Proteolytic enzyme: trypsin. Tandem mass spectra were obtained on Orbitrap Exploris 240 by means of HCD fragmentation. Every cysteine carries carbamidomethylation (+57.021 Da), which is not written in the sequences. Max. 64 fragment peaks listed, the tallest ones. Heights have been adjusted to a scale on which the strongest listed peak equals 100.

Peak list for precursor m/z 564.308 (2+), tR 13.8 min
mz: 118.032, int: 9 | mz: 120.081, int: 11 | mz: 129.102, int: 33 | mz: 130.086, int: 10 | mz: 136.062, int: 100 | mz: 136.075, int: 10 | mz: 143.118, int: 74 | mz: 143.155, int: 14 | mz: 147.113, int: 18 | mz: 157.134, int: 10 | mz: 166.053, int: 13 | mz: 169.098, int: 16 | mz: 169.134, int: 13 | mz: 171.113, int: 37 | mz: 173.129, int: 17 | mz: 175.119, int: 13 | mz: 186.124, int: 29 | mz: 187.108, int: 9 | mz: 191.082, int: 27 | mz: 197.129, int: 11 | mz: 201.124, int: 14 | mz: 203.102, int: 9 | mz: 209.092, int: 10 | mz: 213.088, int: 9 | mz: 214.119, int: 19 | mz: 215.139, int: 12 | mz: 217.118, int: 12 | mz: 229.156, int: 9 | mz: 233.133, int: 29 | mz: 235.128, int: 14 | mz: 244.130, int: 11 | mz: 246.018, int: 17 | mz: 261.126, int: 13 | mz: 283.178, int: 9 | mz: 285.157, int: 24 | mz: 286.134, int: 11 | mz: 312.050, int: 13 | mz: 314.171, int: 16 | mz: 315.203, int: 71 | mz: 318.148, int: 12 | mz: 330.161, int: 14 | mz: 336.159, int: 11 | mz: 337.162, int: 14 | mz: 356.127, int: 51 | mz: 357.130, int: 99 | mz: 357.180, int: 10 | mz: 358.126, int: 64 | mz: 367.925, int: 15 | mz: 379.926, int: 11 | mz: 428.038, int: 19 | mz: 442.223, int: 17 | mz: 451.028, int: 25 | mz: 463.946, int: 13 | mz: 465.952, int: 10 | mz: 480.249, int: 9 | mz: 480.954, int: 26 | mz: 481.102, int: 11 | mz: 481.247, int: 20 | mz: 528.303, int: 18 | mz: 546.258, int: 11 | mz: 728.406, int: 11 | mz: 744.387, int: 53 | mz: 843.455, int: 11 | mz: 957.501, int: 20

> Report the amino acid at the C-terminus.
Lysine (K)

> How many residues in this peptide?
Length: 11 residues.

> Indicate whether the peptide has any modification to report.
None to report.

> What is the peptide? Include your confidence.
1) AVNVSDQVPAK (high, 99%)

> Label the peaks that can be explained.
y1-H2O 129.10
y1-NH3 130.09
a2 143.12
y1 147.11
b2 171.11
y2-NH3 201.12
b3 285.16
y3 315.20
y7 744.39
y8 843.46
y9 957.50